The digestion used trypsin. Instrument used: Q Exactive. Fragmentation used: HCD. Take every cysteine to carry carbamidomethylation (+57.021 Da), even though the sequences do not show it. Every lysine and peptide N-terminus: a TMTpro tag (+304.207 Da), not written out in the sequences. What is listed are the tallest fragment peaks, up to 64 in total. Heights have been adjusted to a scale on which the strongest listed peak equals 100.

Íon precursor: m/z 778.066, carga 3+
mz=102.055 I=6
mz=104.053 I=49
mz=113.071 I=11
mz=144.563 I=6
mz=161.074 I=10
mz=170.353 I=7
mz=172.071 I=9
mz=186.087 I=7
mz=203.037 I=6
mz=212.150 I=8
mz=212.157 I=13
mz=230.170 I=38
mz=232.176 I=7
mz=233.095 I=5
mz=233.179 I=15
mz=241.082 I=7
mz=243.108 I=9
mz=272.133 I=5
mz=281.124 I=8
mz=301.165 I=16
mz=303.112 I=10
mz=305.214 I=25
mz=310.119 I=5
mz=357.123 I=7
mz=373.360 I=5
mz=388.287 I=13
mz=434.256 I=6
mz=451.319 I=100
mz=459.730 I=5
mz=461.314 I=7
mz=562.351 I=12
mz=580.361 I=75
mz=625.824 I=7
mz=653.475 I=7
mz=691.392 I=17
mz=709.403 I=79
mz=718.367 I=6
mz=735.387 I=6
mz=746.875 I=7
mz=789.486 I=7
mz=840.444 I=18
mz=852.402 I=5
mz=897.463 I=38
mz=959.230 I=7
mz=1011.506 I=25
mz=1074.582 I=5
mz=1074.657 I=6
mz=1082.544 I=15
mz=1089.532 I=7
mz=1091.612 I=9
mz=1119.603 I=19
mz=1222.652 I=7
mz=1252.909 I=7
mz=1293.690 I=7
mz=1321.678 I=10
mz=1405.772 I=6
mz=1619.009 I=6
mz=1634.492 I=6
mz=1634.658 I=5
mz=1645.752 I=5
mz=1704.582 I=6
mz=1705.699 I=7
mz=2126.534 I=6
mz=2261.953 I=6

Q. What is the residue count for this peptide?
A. It contains 16 residues.

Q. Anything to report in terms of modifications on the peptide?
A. No, nothing to report.

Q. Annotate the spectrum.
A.
* 451.319 = y(1) +K
* 580.361 = y(2) +E
* 709.403 = y(3) +E
* 840.444 = y(4) +M
* 897.463 = y(5) +G
* 1011.506 = y(6) +N
* 1082.544 = y(7) +A
* 461.314 = b(1) +R
* 1119.603 = b(8)
* 625.824 = b(9)^2+ +M
* 1321.678 = b(10) +A
* 718.367 = b(11)^2+ +N
* 746.875 = b(12)^2+ +G
* 562.351 = y(2)-H2O
* 691.392 = y(3)-H2O
* 1091.612 = a(8)
* 1293.690 = a(10)
* 172.071 = int. NG
* 186.087 = int. AN
* 243.108 = int. ANG
* 303.112 = int. NGM
* 102.055 = E immonium
* 104.053 = M immonium
* 305.214 = whole tag

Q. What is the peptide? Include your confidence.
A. RLNEGSSAMANGMEEK
Conf.: 99%
Runners-up: none found